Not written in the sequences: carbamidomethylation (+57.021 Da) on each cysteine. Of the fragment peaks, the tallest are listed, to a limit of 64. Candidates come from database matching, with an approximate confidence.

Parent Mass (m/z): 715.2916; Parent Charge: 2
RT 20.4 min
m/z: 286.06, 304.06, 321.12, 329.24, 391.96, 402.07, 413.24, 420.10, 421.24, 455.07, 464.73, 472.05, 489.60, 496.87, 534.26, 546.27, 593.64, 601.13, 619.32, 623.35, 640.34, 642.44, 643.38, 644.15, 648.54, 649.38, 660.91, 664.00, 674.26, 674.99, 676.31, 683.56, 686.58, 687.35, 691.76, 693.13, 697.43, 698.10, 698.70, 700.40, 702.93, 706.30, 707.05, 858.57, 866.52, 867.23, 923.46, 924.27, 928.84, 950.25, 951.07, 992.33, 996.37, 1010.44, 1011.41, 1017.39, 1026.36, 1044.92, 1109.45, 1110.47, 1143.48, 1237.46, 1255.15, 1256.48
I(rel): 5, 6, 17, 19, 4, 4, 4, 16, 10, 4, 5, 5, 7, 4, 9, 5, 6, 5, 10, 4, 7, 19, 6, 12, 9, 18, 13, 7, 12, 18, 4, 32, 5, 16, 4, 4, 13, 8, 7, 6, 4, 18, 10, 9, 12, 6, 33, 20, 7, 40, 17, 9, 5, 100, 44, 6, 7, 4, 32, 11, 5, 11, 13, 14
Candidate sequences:
  CCVSGCGDM[Oxidation]VIR (confidence 0.99)
PTMs: oxidation on M9
Elemental formula: C53H92N18O20S4
Theoretical neutral mass: 1428.5618 Da
Error: +4.8 ppm
Bonds covered: 6 of 11
Source protein: Pyruvate, phosphate dikinase (Tb11.02.4150, Q385E1)
Measured neutral mass: 1428.569 Da
Residues the ladder does not order: C6-G7, M9-R12
Assignments: {"b2-NH3": 304.06, "b2": 321.12, "b3-H2O": 402.07, "b3": 420.10, "y4": 534.26, "y5": 649.38, "y7": 866.52, "y8": 923.46, "y8 isotope": 924.27, "y9-H2O": 992.33, "y9": 1010.44, "y9 isotope": 1011.41, "y10": 1109.45, "y10 isotope": 1110.47, "b11-H2O": 1237.46}

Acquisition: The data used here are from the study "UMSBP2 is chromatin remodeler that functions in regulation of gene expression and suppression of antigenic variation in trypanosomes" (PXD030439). Sample origin: Trypanosoma brucei. Experimental condition: material: cell lysate; treatment: affinity pull-down with TbUMSBP2 bait; extract: high-salt eluate, SDS-PAGE gel band, tryptic digest. Protease for the digest: trypsin. Precursors were fragmented using CID; instrument: LTQ Orbitrap. The fragment scans are low resolution (about ±0.5 m/z).